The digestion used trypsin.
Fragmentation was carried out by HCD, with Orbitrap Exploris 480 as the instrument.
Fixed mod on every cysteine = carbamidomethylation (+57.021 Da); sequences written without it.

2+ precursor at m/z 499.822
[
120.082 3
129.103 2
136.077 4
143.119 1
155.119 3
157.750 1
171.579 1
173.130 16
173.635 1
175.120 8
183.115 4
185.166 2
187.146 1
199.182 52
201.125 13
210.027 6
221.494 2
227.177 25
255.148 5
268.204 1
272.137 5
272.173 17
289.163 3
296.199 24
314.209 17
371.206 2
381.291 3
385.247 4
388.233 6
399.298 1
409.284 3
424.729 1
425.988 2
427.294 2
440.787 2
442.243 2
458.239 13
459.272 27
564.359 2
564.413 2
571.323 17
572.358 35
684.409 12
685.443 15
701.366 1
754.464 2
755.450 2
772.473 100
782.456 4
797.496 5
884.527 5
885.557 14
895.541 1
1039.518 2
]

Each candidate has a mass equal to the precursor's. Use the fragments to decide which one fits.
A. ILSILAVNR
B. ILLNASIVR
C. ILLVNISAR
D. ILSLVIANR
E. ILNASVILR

It is A, ILSILAVNR.

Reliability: very strong
Annotation: {"173.130": "int(LS-CO)", "175.120": "y1+", "183.115": "int(LS-H2O)", "199.182": "a2+", "201.125": "int(LS)", "227.177": "b2+", "272.137": "y2-NH3+", "289.163": "y2+", "296.199": "b3-H2O+", "314.209": "b3+", "371.206": "y3-NH3+", "385.247": "int(SILA)", "388.233": "y3+", "399.298": "a4+", "409.284": "b4-H2O+", "427.294": "b4+", "442.243": "y4-NH3+", "459.272": "y4+", "572.358": "y5+", "685.443": "y6+", "754.464": "y7-H2O+", "755.450": "y7-NH3+", "772.473": "y7+", "885.557": "y8+"}